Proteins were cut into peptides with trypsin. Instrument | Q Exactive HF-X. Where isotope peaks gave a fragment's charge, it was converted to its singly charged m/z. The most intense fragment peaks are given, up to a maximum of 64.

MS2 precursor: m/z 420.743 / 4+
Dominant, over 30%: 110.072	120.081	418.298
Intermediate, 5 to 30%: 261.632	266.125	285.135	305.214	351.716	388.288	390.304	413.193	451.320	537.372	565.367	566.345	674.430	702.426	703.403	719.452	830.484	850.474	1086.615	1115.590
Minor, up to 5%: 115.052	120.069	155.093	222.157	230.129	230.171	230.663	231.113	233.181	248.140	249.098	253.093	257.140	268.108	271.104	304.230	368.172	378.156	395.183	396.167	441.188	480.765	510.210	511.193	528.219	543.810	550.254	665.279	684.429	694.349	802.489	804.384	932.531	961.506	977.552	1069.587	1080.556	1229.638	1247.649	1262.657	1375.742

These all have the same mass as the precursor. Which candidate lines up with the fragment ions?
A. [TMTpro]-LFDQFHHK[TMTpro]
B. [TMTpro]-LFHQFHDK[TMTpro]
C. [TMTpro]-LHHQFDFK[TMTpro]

Option B. b and y ions with a match: 6 for A, 13 for B and 4 for C.

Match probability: 99%
Matched peaks: H immonium = 110.072; F immonium = 120.081; int(HD) = 253.093; int(FH-CO) = 257.140; int(HQ) = 266.125; int(FH) = 285.135; cleaved tag = 305.214; b3++ = 351.716; a1 = 390.304; int(FHQ) = 413.193; b1 = 418.298; y1 = 451.320; b5-NH3++ = 480.765; int(QFHD) = 528.219; a2 = 537.372; int(HQFH) = 550.254; b2 = 565.367; y2 = 566.345; a3 = 674.430; b3 = 702.426; y3 = 703.403; a4 = 802.489; b4 = 830.484; y4 = 850.474; y5-NH3 = 961.506; b5 = 977.552; y6 = 1115.590; b7 = 1229.638; y7 = 1262.657